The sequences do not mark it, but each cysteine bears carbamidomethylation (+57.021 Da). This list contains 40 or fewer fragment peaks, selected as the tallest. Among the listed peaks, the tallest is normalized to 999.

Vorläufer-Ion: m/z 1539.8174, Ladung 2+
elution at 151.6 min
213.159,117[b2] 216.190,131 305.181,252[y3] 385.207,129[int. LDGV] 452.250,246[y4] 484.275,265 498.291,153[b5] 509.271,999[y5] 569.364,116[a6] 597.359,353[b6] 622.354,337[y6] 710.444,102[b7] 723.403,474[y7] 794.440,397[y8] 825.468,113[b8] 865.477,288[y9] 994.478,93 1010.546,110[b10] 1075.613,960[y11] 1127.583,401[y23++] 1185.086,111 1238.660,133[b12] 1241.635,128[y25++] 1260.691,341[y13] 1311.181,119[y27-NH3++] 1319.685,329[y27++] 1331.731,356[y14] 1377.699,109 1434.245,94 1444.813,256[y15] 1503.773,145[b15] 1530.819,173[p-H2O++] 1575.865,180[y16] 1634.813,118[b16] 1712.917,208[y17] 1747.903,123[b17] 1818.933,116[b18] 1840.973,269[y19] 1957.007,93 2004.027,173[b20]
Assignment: VLLDGVIDGQLDGAHMLAGQPLAATIGFGTK, near certain, 99%
Chemical formula: C137H224N36O42S | Mass error: -0.6 ppm | Backbone bonds with an ion: 21 of 30 | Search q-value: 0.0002 | Observed mass: 3077.620 Da | Residues the ladder does not order: V1-L2, L3-D4, G9-Q10, L11-D12, G13-A14, G19-Q20, P21-L22, G29-K31

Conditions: Experimental condition: organism: microbial mat metagenome (Epsilon- and Gammaproteobacteria); material: filamentous microbial biofilm; setting: shallow-water marine gas vent, about 3 m depth; extract: total protein, Laemmli buffer and urea, in-gel trypsin digest; method: label-free nanoLC-MS/MS, C18, Q Exactive HF, data-dependent acquisition. Proteins were digested with trypsin.